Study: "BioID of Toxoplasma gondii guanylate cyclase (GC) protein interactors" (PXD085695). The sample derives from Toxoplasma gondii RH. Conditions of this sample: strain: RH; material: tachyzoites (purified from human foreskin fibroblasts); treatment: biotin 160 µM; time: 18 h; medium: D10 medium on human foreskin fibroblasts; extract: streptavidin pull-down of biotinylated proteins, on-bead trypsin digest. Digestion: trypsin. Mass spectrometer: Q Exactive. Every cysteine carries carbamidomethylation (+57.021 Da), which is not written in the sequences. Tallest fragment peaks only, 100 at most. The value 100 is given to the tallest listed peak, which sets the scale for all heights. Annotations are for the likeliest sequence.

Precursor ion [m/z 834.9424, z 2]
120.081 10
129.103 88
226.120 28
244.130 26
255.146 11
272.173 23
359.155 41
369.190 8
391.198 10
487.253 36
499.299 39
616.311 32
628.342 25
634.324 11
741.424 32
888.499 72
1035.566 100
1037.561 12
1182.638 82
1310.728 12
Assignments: 272.173 y2, 499.299 y4, 628.342 y5, 741.424 y6, 888.499 y7, 1035.566 y8, 1182.638 y9, 1310.728 y10, 244.130 b2, 359.155 b3, 487.253 b4, 634.324 b5, 391.198 b6^2, 255.146 y2-NH3, 369.190 y3-NH3, 226.120 b2-H2O, 616.311 b5-H2O, 120.081 F immonium
First choice: KDDKFFFLELNPR
Probability correct: 0.99
PTMs: none; Chemical formula: C79H117N19O21; Theoretical neutral mass: 1667.8671 Da; Precursor mass error: +1.9 ppm; Bonds covered: 9 of 12; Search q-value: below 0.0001; Measured neutral mass: 1667.870 Da; Order taken from the database: K1-D2, L10-N11, P12-R13